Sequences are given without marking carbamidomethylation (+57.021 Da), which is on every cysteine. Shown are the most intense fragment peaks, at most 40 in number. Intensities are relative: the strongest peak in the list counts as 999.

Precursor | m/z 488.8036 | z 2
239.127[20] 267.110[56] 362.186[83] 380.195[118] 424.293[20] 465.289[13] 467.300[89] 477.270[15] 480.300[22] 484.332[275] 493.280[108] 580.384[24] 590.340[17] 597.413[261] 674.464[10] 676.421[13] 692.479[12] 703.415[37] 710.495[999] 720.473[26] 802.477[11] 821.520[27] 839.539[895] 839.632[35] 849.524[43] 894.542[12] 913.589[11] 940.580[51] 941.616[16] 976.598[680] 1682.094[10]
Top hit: HELLPIVR
P(correct): 99%
Chemical formula: C45H77N13O11; Precursor error: +6.2 ppm; Share of listed intensity explained: 92%; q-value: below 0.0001; Observed mass: 975.593 Da
Fragment matches: 710.495 y6+ | 839.539 y7+ | 976.598 precursor+ | 484.332 y4+ | 597.413 y5+ | 380.195 b3+ | 493.280 b4+ | 467.300 y4-NH3+ | 362.186 b3-H2O+ | 267.110 b2+ | 703.415 b6+ | 821.520 y7-H2O+ | 580.384 y5-NH3+ | 590.340 b5+ | 802.477 b7+

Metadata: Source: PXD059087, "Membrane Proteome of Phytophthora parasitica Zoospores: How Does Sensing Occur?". The sample originates from Phytophthora nicotianae. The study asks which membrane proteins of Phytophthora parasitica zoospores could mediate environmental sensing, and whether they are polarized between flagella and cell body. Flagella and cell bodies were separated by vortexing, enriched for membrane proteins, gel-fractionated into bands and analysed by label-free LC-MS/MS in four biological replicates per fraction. Protein cleavage by trypsin. Acquired on timsTOF Pro.